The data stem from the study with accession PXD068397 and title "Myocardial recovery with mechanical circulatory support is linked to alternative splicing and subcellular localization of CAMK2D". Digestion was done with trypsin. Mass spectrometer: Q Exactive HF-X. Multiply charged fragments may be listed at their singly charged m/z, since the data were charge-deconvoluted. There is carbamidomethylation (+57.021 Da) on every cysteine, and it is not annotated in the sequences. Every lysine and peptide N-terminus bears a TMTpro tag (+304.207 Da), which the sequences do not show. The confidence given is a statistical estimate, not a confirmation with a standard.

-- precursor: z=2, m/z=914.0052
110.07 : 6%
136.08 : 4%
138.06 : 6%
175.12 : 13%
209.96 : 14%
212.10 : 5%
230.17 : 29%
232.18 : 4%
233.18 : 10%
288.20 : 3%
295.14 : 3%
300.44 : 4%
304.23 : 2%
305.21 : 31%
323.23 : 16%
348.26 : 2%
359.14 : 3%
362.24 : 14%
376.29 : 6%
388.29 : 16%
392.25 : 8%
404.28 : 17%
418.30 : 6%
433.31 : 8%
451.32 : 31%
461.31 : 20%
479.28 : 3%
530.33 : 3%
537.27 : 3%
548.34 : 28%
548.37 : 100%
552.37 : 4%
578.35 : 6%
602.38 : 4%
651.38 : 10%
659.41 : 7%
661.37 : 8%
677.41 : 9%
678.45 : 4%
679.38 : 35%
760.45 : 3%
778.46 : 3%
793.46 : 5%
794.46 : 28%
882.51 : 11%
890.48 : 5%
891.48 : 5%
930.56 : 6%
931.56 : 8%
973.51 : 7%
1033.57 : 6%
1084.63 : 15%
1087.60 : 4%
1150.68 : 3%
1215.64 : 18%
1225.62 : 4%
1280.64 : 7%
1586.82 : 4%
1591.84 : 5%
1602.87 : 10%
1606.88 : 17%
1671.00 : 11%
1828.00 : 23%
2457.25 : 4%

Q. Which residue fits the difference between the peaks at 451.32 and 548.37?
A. Gap of 97.05 observed, consistent with residue mass 97.05 for proline (P).

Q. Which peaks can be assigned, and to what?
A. y(1) = 451.32, y(2) = 548.37, y(3) = 677.41, b(1) = 362.24, b(2) = 461.31, b(3) = 548.34, b(4) = 679.38, b(6) = 890.48, y(3)-H2O = 659.41, y(6)-H2O = 1033.57, y(7)-CH4SO = 1084.63, b(3)-H2O = 530.33, b(4)-H2O = 661.37, b(7)-CH4SO = 973.51, b(9)-CH4SO = 1215.64, a(2) = 433.31, a(4) = 651.38, internal PNM[Oxidation] = 359.14, cleaved tag = 305.21, b(6) isotope = 891.48

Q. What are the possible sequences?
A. GVSMPNM[Oxidation]LEPK
Conf.: very strong, 99%
Competing matches: nothing close

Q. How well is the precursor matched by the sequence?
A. Since the calculated m/z is 914.0036, the error works out to +1.7 ppm.